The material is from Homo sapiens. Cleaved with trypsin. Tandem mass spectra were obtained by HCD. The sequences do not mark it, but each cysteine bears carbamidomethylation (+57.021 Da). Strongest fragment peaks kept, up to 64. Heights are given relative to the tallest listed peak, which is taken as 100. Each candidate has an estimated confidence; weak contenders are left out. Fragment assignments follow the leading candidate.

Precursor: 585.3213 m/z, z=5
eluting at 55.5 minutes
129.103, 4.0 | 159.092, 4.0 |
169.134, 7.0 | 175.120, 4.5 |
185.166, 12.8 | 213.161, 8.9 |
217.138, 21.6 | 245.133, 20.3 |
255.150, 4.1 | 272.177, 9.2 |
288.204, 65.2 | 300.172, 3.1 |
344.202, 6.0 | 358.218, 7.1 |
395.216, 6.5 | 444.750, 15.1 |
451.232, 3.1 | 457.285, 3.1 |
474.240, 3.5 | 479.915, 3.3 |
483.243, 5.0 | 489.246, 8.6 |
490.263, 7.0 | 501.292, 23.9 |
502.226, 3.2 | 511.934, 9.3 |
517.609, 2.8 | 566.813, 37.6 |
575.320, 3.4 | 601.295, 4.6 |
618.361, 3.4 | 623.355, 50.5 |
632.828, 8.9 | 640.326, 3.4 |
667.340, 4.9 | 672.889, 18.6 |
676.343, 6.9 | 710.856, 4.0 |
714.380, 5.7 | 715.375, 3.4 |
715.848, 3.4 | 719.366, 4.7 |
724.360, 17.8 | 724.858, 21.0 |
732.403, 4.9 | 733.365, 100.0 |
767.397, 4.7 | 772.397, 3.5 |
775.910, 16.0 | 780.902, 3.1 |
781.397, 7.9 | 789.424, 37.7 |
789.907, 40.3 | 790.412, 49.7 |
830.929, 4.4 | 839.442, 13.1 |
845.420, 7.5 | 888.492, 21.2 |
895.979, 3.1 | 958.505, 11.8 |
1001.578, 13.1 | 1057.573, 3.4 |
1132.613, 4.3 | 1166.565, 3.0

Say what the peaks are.
175.120 y1 +R | 288.204 y2 +L | 490.263 y4 +SD | 618.361 y5 +K | 732.403 y6 +N | 789.424 y7 +G | 395.216 y7++ | 888.492 y8 +V | 444.750 y8++ | 1001.578 y9 +L | 501.292 y9++ | 1132.613 y10 +M | 566.813 y10++ | 623.355 y11++ +I | 672.889 y12++ +V | 300.172 b2 +WL | 575.320 b9++ | 632.828 b10++ +D | 676.343 b11++ +S | 451.232 b11+++ | 733.365 b12++ +N | 489.246 b12+++ | 789.907 b13++ +I | 839.442 b14++ +V | 895.979 b15++ +I | 715.375 y6-NH3 | 772.397 y7-NH3 | 667.340 b11-H2O++ | 724.360 b12-H2O++ | 724.858 b12-NH3++ | 780.902 b13-H2O++ | 781.397 b13-NH3++ | 830.929 b14-NH3++ | 272.177 a2 | 185.166 internal IV-CO | 213.161 internal IV | 217.138 internal IM-CO | 245.133 internal IM | 344.202 internal VIM | 358.218 internal IML | 457.285 internal IVIM | 159.092 immonium W | 790.412 b13++ 13C

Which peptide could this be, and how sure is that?
WLKELRDHADSNIVIMLVGNKSDLR (secure)

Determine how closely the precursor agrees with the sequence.
Using the theoretical m/z of 585.3182, one obtains an error of +5.3 ppm.

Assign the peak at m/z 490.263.
For m/z 490.263, the assignment is y4: the last 4 residues (SDLR), charge 1+.